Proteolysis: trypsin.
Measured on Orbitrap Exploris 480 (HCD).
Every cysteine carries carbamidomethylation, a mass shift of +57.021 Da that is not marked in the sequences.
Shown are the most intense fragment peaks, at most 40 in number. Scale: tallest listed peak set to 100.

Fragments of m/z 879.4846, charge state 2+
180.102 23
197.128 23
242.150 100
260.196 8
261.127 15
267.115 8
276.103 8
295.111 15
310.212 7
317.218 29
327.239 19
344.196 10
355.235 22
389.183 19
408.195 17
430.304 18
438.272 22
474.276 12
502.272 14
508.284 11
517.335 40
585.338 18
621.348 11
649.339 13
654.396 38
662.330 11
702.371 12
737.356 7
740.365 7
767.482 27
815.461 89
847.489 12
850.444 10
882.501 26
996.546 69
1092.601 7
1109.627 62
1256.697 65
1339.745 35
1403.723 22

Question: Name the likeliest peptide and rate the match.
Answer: AGLLM(ox)FINDIHSLGLK
ID confidence: firm

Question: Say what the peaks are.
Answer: b3 = 242.150, y14++ = 815.461, y9 = 996.546, y11 = 1256.697, y10 = 1109.627, y5 = 517.335, y6 = 654.396, y12-CH4SO = 1339.745, y3 = 317.218, y7 = 767.482, y8 = 882.501, b5-CH4SO = 438.272, b4 = 355.235, y12 = 1403.723, a4 = 327.239, b6-CH4SO = 585.338, y4 = 430.304, internal-LM(ox)F = 408.195, internal-LM(ox) = 261.127, internal-M(ox)F = 295.111, b5 = 502.272, b6 = 649.339, a5 = 474.276, prec-CH4SO++ = 847.489, y12++ = 702.371, y2 = 260.196, internal-M(ox)F-CO = 267.115, y10-NH3 = 1092.601

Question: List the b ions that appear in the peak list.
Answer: b3, b4, b5 and b6.

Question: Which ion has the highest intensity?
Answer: Peak m/z 242.150 -> b3: the first 3 residues (AGL), charge 1+.